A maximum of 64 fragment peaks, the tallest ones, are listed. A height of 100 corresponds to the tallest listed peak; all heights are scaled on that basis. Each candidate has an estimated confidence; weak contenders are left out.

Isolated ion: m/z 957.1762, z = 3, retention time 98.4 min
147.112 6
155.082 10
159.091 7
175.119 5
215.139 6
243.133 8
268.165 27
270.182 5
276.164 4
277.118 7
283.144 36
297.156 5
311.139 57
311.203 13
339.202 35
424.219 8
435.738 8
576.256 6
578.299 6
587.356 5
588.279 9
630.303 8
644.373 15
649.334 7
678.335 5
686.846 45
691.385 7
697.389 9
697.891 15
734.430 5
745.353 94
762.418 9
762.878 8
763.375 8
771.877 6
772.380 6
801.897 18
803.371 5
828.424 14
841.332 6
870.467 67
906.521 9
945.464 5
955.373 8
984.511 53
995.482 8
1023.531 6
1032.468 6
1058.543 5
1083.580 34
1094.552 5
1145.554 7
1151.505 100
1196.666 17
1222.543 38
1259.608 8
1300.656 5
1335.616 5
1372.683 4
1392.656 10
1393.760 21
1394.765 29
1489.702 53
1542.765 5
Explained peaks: y1+ (175.119); y2+ (276.164); int(PAQ) (297.156); y8++ (435.738); y5+ (587.356); b6+ (588.279); y6+ (644.373); y13-NH3++ (697.389); y13-NH3++ iso1 (697.891); b8+ (803.371); y8+ (870.467); y9+ (984.511); b10+ (1032.468); y10+ (1083.580); b11+ (1145.554); y11+ (1196.666); b12+ (1259.608); b13+ (1372.683); y13-NH3+ (1393.760); y13-NH3+ iso1 (1394.765); b15-H2O+ (1542.765)
Likeliest peptide: FGSPAQSQTQLNLSTLLVNPEGPTLTR, 99%
PTMs: none
Elemental formula: C125H205N35O42
Monoisotopic mass: 2868.4981 Da
Mass error: +3.0 ppm
Explained intensity: 31%
Backbone bonds with an ion: 14 of 26
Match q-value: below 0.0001
Protein: Fatty acid synthase (FASN, A0ABI0NT64)
Position in protein: 2222-2248
Organism: Bos taurus
Residues the ladder does not order: F1-Q6, S7-Q8, T9-Q10, S14-L16, P20-E21, P23-L25

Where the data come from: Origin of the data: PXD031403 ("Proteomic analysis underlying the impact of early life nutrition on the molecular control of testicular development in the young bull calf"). Organism of origin: Bos taurus. Sample conditions: material: testes parenchyma. Digestion was done with trypsin. Recorded with HCD fragmentation (instrument: Q Exactive).